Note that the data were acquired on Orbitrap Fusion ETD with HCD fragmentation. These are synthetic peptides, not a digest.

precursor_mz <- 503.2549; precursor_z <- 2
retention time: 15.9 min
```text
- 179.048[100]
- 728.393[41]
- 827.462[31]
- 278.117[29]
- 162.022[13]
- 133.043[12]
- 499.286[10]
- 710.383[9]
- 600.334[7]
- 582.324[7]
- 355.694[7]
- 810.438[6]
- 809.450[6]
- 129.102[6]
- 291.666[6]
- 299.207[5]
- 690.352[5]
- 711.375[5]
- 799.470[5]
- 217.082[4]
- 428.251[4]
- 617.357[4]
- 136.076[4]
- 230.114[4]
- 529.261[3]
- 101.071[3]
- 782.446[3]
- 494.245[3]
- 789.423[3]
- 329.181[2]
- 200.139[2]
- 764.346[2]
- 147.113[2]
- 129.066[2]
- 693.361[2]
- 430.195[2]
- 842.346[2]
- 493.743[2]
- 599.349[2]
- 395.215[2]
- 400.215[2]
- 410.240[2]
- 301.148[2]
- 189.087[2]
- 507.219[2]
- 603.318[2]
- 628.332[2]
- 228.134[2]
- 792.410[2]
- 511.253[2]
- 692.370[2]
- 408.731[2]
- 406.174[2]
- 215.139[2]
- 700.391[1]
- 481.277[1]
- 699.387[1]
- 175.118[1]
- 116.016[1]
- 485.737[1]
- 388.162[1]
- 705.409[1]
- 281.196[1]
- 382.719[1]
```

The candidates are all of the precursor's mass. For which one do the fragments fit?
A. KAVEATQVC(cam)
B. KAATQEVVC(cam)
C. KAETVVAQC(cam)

Best fit: A
Matched ions (b and y): 11 for A, 5 for B and 5 for C.

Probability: 0.99
Fragment annotation: 179.048 [y1]; 278.117 [y2]; 406.174 [y3]; 507.219 [y4]; 200.139 [b2]; 299.207 [b3]; 428.251 [b4]; 499.286 [b5]; 600.334 [b6]; 728.393 [b7]; 827.462 [b8]; 388.162 [y3-H2O]; 281.196 [b3-H2O]; 410.240 [b4-H2O]; 481.277 [b5-H2O]; 582.324 [b6-H2O]; 291.666 [b6-H2O++]; 710.383 [b7-H2O]; 355.694 [b7-H2O++]; 809.450 [b8-H2O]; 810.438 [b8-NH3]; 700.391 [a7]; 799.470 [a8]; 494.245 [p-H2O++]; 228.134 [QV internal]; 230.114 [TQ internal]; 301.148 [ATQ internal]; 329.181 [TQV internal]; 400.215 [ATQV internal]; 430.195 [EATQ internal]; 101.071 [imm. Q]; 133.043 [imm. C(cam)]; 711.375 [b7-H2O isotope]